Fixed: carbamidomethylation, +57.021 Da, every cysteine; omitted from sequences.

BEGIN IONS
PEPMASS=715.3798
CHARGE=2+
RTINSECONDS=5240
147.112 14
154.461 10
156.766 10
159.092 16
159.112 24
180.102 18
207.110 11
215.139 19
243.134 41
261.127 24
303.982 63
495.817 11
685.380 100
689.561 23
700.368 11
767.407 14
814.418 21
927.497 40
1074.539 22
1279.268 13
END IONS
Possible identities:
#1 LEIM(+15.99)LEPQVWR, 0.99
Modified residues: oxidation on M4 | Formula: C65H104N16O18S | Mass error: +1.1 ppm | Bond coverage: 5 of 10 | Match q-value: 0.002 | Protein match: Transporter (slc6a17, X1WEE1) | Measured neutral mass: 1428.745 Da | Stretches of unproven order: L1-E2, P7-R11
Explained peaks: [(159.092, "Imm-W"), (215.139, "a2"), (243.134, "b2"), (261.127, "internal-IM(+15.99)"), (685.380, "y5"), (814.418, "y6"), (927.497, "y7"), (1074.539, "y8")]

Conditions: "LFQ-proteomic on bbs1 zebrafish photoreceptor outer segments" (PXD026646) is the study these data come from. Sample species: Danio rerio. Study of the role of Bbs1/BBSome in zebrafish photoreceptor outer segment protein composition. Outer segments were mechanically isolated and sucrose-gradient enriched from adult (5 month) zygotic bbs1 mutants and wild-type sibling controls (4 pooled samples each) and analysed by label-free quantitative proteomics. Peptides were generated by digestion with trypsin. Precursors were fragmented using HCD; instrument: Q Exactive HF.